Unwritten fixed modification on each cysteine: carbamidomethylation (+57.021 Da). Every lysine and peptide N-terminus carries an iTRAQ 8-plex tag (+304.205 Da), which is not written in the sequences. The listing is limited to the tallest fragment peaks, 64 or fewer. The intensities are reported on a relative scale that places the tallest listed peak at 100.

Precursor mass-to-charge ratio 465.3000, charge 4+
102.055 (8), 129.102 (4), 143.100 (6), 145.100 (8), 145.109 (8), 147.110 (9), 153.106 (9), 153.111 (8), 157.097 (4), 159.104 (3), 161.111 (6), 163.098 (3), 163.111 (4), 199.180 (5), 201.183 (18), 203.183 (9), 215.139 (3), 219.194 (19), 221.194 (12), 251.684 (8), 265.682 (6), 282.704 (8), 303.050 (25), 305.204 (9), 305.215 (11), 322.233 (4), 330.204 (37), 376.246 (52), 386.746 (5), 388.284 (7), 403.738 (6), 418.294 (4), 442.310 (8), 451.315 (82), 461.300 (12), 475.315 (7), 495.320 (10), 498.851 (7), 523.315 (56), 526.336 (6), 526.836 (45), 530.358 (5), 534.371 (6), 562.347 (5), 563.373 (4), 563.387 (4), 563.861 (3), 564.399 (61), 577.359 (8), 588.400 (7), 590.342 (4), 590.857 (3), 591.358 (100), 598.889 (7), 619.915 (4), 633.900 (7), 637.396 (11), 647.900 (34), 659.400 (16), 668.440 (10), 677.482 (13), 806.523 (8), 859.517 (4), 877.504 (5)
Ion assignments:
- 451.315: y1
- 564.399: y2
- 282.704: y2^2+
- 677.482: y3
- 806.523: y4
- 619.915: y5^2+
- 668.440: y6^2+
- 376.246: b1
- 523.315: b2
- 526.836: b4^2+
- 591.358: b5^2+
- 647.900: b6^2+
- 495.320: a2
- 530.358: int(PK)
- 562.347: int(KE)
- 659.400: int(PKE)
- 102.055: imm. E
- 305.215: intact tag
Proposed sequence: AFPKELLK
Chance of being right: 99%
PTMs: only the fixed ones | Intensity explained: 59% | Backbone bonds with an ion: 7 of 7 | Measured neutral mass: 1857.171 Da

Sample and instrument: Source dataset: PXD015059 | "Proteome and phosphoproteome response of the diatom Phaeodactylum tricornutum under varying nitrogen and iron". The material is from Phaeodactylum tricornutum. Sample details: material: cells; fraction: fraction 4. The instrument in this experiment was LTQ Orbitrap Velos.